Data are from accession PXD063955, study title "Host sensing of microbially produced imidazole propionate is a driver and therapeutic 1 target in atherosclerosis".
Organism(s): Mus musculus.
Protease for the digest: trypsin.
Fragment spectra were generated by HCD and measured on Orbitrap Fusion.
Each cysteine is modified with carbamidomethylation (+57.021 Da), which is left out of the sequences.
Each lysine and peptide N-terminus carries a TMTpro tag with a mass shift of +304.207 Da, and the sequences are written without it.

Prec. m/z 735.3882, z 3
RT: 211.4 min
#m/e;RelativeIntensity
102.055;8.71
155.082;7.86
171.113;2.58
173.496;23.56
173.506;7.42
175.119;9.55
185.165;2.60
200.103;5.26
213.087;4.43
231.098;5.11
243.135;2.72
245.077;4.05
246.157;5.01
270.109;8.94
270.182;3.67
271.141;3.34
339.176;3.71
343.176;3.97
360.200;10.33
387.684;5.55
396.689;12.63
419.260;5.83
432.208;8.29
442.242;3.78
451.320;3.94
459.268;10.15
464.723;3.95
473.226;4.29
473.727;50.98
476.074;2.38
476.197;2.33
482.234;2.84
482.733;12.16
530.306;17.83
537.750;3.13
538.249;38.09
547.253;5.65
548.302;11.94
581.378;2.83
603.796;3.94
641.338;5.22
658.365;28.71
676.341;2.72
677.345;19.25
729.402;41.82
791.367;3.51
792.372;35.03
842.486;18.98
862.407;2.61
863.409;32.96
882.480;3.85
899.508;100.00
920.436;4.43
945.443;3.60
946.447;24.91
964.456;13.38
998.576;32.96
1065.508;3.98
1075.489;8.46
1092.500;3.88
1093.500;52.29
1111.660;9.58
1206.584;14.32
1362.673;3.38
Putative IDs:
  NEEDATELVGLAQAVNAR | 99%
Mods: only the fixed ones; Precursor mass error: +1.0 ppm; From protein: Ubiquitin-like modifier-activating enzyme 1 (Uba1, Q02053); Position in protein: 351-368; Organism: Mus musculus; Observed mass: 2203.143 Da; Stretches of unproven order: none
Annotated peaks:
* 899.508 = y9
* 1093.500 = b7
* 729.402 = y7
* 792.372 = b4
* 863.409 = b5
* 998.576 = y10
* 658.365 = y6
* 946.447 = b6-H2O
* 677.345 = b3
* 842.486 = y8
* 530.306 = y5
* 1206.584 = b8
* 964.456 = b6
* 548.302 = b2
* 360.200 = y3
* 459.268 = y4
* 1111.660 = y11
* 175.119 = y1
* 102.055 = E immonium
* 1075.489 = b7-H2O
* 419.260 = b1
* 200.103 = internal-AQ
* 641.338 = y6-NH3
* 231.098 = internal-TE
* 246.157 = y2
* 213.087 = internal-TE-H2O
* 245.077 = internal-ED
* 1065.508 = a7
* 343.176 = y3-NH3
* 882.480 = y9-NH3
* 442.242 = y4-NH3
* 270.182 = internal-LVG
* 1362.673 = b10
* 271.141 = internal-AQA
* 243.135 = internal-EL
* 171.113 = internal-GL